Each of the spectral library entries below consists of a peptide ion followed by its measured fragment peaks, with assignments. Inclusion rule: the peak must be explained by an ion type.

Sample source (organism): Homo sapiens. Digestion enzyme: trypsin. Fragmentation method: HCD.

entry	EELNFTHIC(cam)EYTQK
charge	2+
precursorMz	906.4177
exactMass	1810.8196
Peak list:
m=129.102;h=100 <y1-H2O>,
m=130.087;h=33 <y1-NH3>,
m=136.076;h=49 <imm Y>,
m=147.113;h=46 <y1>,
m=228.135;h=47 <internal LN>,
m=231.097;h=30 <a2>,
m=239.114;h=12 <internal TH>,
m=241.082;h=34 <b2-H2O>,
m=257.161;h=32 <y2-H2O>,
m=258.144;h=59 <y2-NH3>,
m=259.092;h=71 <b2>,
m=275.171;h=33 <y2>,
m=354.165;h=32 <b3-H2O>,
m=372.175;h=22 <b3>,
m=376.218;h=54 <y3>,
m=486.222;h=11 <b4>,
m=521.272;h=65 <y4-H2O>,
m=539.284;h=38 <y4>,
m=720.829;h=28 <y11^2>,
m=721.329;h=40 <y11^2 iso1>,
m=777.376;h=34 <y12^2>,
m=828.354;h=65 <y6>,
m=853.386;h=21 <b7-H2O>,
m=871.392;h=28 <b7>,
m=897.404;h=65 <prec-H2O^2>,
m=897.914;h=86 <prec-NH3^2>,
m=941.431;h=43 <y7>,
m=966.475;h=20 <b8-H2O>,
m=984.476;h=26 <b8>,
m=1078.498;h=71 <y8>,
m=1144.501;h=12 <b9>,
m=1179.541;h=65 <y9>,
m=1255.552;h=10 <b10-H2O>,
m=1256.540;h=11 <b10-NH3>,
m=1273.554;h=41 <b10>,
m=1326.606;h=32 <y10>,
m=1440.673;h=12 <y11>,
m=1520.656;h=11 <b12-NH3>
Probability correct: 0.99

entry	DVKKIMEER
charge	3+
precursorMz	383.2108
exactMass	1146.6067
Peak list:
m=158.093;h=3 <y1-NH3>,
m=175.119;h=27 <y1>,
m=187.108;h=100 <a2>,
m=208.101;h=2 <y3-H2O^2>,
m=215.103;h=5 <b2>,
m=257.197;h=6 <internal KK>,
m=282.628;h=3 <y4^2>,
m=304.161;h=37 <y2>,
m=344.867;h=81 <y8^3>,
m=377.536;h=20 <prec-NH3^3>,
m=403.215;h=13 <y6^2>,
m=433.205;h=50 <y3>,
m=458.750;h=19 <y7-NH3^2>,
m=467.264;h=84 <y7^2>,
m=564.246;h=54 <y4>,
m=677.331;h=56 <y5>,
m=805.425;h=32 <y6>
Probability correct: 0.99

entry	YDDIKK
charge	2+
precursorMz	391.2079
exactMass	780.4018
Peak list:
m=129.103;h=33 <y1-H2O>,
m=130.087;h=6 <y1-NH3>,
m=136.076;h=100 <imm Y>,
m=147.113;h=9 <y1>,
m=231.062;h=2 <internal DD>,
m=242.187;h=5 <internal IK>,
m=251.104;h=14 <a2>,
m=257.198;h=3 <y2-H2O>,
m=275.209;h=13 <y2>,
m=279.099;h=12 <b2>,
m=344.146;h=2 <internal DDI>,
m=370.282;h=1 <y3-H2O>,
m=382.204;h=2 <prec-H2O^2>,
m=382.698;h=8 <prec-NH3^2>,
m=388.293;h=13 <y3>,
m=394.126;h=12 <b3>,
m=472.242;h=1 <internal DDIK>,
m=485.309;h=2 <y4-H2O>,
m=486.299;h=1 <y4-NH3>,
m=503.321;h=28 <y4>,
m=600.338;h=4 <y5-H2O>,
m=618.348;h=57 <y5>
Probability correct: 0.99